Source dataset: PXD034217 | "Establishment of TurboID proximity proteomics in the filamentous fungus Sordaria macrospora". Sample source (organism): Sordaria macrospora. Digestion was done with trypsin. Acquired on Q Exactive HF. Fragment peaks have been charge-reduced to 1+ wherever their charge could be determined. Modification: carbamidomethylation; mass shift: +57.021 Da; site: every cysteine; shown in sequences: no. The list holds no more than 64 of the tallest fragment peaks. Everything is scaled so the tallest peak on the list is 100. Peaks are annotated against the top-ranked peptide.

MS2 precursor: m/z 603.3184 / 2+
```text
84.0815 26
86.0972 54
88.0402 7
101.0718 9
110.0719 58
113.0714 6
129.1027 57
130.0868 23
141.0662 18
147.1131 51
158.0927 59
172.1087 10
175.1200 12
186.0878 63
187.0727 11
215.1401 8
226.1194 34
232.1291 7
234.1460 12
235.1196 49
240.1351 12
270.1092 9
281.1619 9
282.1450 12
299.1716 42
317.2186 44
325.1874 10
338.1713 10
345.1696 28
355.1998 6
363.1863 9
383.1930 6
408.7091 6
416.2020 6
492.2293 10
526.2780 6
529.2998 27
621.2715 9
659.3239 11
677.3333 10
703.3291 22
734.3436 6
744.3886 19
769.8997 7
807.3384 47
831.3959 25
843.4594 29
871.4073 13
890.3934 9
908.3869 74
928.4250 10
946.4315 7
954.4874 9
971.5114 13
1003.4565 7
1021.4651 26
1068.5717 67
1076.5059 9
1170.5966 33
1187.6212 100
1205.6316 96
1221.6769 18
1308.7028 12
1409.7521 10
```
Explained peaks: y1 (147.1131) | y3 (317.2186) | y5 (529.2998) | y7 (744.3886) | y8 (843.4594) | y9 (971.5114) | y10 (1068.5717) | b2 (235.1196) | b6 (677.3333) | b9 (946.4315) | y1-H2O (129.1027) | y1-NH3 (130.0868) | y9-NH3 (954.4874) | y10-NH3^2 (526.2780) | b3-H2O (345.1696) | b6-H2O (659.3239) | b8-H2O (871.4073) | b9-H2O (928.4250) | precursor (1205.6316) | internal PDG (270.1092) | internal PQV (325.1874) | internal PDGL (383.1930) | immonium K-NH3 (84.0815) | immonium L/I (86.0972) | immonium D (88.0402) | immonium Q (101.0718) | immonium H (110.0719)
Candidate sequences:
1) HPQVSQPDGLK (prob. 99%)
Modified residues: none | Formula: C52H84N16O17 | Monoisotopic mass: 1204.6200 Da | Mass error: +1.8 ppm | Bonds covered: 8 of 10 | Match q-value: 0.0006 | Precursor neutral mass: 1204.622 Da